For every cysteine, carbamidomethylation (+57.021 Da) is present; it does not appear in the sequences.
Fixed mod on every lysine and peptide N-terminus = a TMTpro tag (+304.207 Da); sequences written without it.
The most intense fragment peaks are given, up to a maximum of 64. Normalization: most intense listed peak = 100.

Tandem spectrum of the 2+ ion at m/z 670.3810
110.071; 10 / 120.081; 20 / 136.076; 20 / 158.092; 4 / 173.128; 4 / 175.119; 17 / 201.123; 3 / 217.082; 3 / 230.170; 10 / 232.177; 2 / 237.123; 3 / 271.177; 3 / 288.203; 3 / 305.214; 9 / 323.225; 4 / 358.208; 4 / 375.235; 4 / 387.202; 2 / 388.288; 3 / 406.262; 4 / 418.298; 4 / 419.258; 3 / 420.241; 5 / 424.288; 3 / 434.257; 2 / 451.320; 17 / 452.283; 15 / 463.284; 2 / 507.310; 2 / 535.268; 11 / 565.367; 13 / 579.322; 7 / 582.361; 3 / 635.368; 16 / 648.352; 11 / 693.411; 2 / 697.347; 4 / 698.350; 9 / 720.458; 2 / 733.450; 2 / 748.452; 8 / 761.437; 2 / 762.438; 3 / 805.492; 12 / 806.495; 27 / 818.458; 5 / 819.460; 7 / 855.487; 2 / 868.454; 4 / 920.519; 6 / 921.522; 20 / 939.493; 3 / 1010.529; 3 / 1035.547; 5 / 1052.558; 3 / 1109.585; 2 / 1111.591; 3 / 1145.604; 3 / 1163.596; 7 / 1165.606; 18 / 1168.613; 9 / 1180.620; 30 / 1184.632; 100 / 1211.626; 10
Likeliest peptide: DDLLGFSLR
Probability: 99%
Modified residues: only the fixed ones | Calculated mass: 1338.7468 Da | Explained intensity: 23% | Cleavages seen: 8 of 8 | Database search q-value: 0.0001 | Protein: Phosphoserine aminotransferase (Psat1, Q99K85) | Residues: 214-222 | Neutral mass: 1338.747 Da
Assigned peaks:
| m/z | ion |
|---|---|
| 120.081 | F immonium |
| 158.092 | y1-NH3 |
| 175.119 | y1 |
| 271.177 | y2-NH3 |
| 288.203 | y2 |
| 305.214 | cleaved tag |
| 358.208 | y3-NH3 |
| 375.235 | y3 |
| 420.241 | b1 |
| 535.268 | b2 |
| 579.322 | y5 |
| 648.352 | b3 |
| 761.437 | b4 |
| 805.492 | y7 |
| 818.458 | b5 |
| 920.519 | y8 |
| 1052.558 | b7 |

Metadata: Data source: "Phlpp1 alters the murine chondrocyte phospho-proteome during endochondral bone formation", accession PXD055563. Sample source (organism): Mus musculus. Conditions of this sample: material: chondrocytes; extract: total protein (unenriched); fraction: 07. Protein cleavage by trypsin. MS/MS acquired on Orbitrap Fusion Lumos.